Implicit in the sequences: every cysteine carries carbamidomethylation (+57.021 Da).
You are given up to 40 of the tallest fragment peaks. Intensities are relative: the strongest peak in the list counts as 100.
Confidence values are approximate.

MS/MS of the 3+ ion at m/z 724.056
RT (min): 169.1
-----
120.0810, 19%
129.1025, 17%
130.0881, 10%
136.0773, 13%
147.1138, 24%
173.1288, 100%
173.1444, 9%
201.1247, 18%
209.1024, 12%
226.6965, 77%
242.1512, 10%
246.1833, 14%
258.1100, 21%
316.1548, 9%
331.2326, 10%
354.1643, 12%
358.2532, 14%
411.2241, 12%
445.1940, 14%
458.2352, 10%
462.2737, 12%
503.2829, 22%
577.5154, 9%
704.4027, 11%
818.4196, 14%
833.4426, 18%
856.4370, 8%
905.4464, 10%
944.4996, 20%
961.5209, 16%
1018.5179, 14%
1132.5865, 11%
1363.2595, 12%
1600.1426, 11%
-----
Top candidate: SLQELFLAHILSPW(+31.99)GAEVK [low]
Explained peaks:
imm F: 120.0810
y1-H2O: 129.1025
y1-NH3: 130.0881
y1: 147.1138
a2: 173.1288
b2: 201.1247
y2: 246.1833
internal-GAE: 258.1100
b4: 458.2352
y5: 503.2829
y7: 818.4196
y8: 905.4464
y9: 1018.5179

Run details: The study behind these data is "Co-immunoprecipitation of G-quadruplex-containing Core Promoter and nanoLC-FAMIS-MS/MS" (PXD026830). This sample is of Homo sapiens origin. The study asks how G-quadruplex structures in core promoter DNA influence transcription by identifying nuclear proteins that bind a biotin-labeled G4-forming core promoter DNA. Pull-downs with HEK293T nuclear extract were done with or without the G4-stabilizing ligand TMPyP4 (20 µM). Recorded for this sample: strain: HEK293T; material: nuclear extract; extract: pull-down with biotinylated G4-containing core promoter DNA; treatment: vehicle (DMSO). The digesting enzyme was trypsin. Acquisition details: instrument Orbitrap Exploris 480, fragmentation HCD.